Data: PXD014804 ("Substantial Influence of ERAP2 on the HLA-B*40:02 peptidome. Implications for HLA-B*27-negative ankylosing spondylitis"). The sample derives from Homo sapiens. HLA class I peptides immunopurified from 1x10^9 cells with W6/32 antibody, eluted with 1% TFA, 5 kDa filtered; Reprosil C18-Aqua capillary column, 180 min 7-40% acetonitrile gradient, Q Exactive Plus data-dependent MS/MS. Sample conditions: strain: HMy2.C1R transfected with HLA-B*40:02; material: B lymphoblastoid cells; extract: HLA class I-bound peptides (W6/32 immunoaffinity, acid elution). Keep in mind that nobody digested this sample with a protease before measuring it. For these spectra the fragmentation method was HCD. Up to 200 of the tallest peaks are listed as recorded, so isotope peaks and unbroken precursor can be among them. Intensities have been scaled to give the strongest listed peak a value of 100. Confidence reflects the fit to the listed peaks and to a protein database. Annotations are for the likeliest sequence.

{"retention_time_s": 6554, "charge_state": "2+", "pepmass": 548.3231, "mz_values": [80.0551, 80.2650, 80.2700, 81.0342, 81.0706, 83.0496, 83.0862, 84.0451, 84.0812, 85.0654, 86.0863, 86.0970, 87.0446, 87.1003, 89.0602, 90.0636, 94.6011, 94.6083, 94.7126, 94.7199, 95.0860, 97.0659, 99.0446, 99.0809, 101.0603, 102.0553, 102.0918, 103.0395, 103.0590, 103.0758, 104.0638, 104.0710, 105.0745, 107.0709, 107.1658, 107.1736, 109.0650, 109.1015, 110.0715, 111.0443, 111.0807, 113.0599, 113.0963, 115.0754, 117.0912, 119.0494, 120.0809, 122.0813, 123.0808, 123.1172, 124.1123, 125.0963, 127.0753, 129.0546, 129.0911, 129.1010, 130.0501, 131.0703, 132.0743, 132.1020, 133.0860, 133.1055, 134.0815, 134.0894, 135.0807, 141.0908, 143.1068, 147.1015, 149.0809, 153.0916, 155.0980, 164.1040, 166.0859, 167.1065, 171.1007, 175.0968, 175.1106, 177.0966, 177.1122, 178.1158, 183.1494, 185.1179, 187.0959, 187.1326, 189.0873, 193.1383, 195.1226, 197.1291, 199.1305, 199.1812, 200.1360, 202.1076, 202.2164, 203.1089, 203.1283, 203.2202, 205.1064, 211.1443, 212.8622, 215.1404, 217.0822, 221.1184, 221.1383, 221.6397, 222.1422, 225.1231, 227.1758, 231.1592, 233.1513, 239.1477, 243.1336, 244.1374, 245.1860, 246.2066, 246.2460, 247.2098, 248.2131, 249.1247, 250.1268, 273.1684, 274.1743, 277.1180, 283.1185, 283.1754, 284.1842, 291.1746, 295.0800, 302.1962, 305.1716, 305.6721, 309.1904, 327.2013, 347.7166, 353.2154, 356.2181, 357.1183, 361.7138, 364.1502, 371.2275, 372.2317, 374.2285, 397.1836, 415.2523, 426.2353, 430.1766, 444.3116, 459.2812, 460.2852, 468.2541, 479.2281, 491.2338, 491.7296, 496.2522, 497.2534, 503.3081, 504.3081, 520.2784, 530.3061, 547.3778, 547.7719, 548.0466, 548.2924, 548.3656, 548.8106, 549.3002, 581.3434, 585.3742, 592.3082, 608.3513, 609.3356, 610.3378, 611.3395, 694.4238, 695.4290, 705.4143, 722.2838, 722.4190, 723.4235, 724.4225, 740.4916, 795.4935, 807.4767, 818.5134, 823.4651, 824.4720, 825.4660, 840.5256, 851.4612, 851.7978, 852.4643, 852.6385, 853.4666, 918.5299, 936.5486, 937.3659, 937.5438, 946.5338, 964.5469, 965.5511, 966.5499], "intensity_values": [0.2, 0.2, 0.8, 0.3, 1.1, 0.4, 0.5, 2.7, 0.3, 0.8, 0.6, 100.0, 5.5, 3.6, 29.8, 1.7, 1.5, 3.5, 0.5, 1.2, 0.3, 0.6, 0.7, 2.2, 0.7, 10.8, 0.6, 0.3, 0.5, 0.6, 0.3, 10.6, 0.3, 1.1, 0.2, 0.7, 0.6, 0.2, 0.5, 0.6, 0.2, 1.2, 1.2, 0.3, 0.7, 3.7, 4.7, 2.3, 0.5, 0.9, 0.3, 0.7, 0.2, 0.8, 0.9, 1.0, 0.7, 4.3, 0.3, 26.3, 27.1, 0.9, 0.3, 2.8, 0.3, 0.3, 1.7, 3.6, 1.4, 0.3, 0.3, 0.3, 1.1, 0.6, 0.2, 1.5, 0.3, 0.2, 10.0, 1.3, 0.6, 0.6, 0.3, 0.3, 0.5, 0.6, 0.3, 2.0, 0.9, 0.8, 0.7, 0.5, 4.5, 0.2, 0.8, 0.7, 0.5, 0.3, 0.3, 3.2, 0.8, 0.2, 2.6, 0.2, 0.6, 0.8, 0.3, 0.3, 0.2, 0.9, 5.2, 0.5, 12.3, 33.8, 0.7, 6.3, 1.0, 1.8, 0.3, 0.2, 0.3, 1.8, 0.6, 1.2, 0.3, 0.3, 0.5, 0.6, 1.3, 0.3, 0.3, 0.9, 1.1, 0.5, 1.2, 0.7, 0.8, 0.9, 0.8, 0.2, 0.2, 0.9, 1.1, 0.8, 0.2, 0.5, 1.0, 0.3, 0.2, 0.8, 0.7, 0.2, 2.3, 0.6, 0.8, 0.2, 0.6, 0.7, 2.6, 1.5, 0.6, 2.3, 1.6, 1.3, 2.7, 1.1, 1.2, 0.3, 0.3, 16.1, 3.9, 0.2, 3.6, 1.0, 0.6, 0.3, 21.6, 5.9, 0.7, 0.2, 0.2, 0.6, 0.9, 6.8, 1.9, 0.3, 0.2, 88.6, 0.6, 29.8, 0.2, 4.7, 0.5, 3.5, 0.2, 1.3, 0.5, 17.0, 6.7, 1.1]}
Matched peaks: 132.1020: y1 +L | 245.1860: y2 +I | 374.2285: y3 +E | 397.1836: b3 +(-17.03)-QER | 496.2522: b4 +V | 609.3356: b5 +L | 305.1716: b5(2+) | 722.4190: b6 +I | 361.7138: b6(2+) | 851.4612: b7 +E | 426.2353: b7(2+) | 964.5469: b8 +I | 227.1758: y2-H2O | 356.2181: y3-H2O | 479.2281: b4-NH3 | 592.3082: b5-NH3 | 946.5338: b8-H2O | 84.0451: a1 | 468.2541: a4 | 581.3434: a5 | 694.4238: a6 | 823.4651: a7 | 936.5486: a8 | 215.1404: int IE-CO | 225.1231: int IE-H2O | 243.1336: int IE | 86.0970: imm(L/I) | 102.0553: imm(E) | 87.1003: imm(L/I) M+1 | 103.0590: imm(E) M+1 | 133.1055: y1 M+1 | 244.1374: int IE M+1 | 305.6721: b5(2+) M+1 | 497.2534: b4 M+1 | 610.3378: b5 M+1 | 611.3395: b5 M+2 | 695.4290: a6 M+1 | 723.4235: b6 M+1 | 724.4225: b6 M+2 | 824.4720: a7 M+1 | 852.4643: b7 M+1 | 853.4666: b7 M+2 | 937.5438: a8 M+1 | 965.5511: b8 M+1 | 966.5499: b8 M+2
Putative peptide: (-17.03)-QERVLIEIL (very strong, 98%)
Chemical formula: C50H86N12O15; Calculated mass: 1094.6336 Da; Precursor mass error: -1.7 ppm; Bonds covered: 6 of 8; Source protein: Annexin A7 (ANXA7, P20073); Location: 276-284; Residues whose order the peaks leave open: Q1-R3